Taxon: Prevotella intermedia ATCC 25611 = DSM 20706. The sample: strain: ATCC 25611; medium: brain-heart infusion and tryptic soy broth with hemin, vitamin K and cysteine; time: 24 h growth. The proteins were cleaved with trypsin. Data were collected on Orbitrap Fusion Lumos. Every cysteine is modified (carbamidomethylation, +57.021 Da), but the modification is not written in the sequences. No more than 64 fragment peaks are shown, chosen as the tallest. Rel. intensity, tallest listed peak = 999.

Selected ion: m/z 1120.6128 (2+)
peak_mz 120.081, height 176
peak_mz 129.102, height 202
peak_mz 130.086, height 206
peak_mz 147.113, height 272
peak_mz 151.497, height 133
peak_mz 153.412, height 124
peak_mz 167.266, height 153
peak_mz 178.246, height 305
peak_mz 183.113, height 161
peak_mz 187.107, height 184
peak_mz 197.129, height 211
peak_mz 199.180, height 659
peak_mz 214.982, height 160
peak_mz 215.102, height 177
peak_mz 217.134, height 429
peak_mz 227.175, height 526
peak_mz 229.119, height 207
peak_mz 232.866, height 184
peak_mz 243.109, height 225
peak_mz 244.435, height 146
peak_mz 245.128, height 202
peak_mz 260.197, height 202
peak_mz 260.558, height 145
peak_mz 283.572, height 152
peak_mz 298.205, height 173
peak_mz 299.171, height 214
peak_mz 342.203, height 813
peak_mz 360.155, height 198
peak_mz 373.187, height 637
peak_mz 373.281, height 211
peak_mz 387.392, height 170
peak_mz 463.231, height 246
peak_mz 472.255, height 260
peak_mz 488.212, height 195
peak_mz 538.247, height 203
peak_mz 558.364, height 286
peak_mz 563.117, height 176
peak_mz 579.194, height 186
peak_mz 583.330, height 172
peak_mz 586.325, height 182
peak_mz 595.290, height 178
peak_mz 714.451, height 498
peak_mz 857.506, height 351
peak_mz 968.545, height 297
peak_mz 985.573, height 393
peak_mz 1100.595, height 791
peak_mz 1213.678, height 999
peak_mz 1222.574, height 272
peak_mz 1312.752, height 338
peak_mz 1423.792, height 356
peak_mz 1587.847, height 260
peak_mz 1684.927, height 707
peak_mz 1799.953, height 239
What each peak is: y1 +K at 147.11, y2 +I at 260.20, y3 +L at 373.28, y5 +GQ at 558.36, y7 +GV at 714.45, y8 +E(me) at 857.51, y9 +Q at 985.57, y10 +D at 1100.60, y11 +L at 1213.68, y12 +V at 1312.75, y15 +PFQ at 1684.93, y16 +D at 1799.95, b2 +IL at 227.18, b3 +D at 342.20, y1-H2O at 129.10, y1-NH3 at 130.09, y9-NH3 at 968.55, a2 at 199.18, int(DV-CO) at 187.11, int(DV) at 215.10, int(PF-CO) at 217.13, int(LD) at 229.12, int(PF) at 245.13, int(GQL) at 299.17, int(DPF) at 360.16, int(PFQ) at 373.19, int(PFQV) at 472.26, int(DPFQ) at 488.21, imm(F) at 120.08
Interpretation: ILDVDPFQVLDQE(me)GVGQLIK, probability 90%
Modifications: methylation on E13
Molecular formula: C102H166N24O32
Precursor error: +0.5 ppm
Share of listed intensity explained: 70%
Observed mass: 2239.211 Da
Order not fixed by the main ion series: P6-Q8, G14-V15, G16-Q17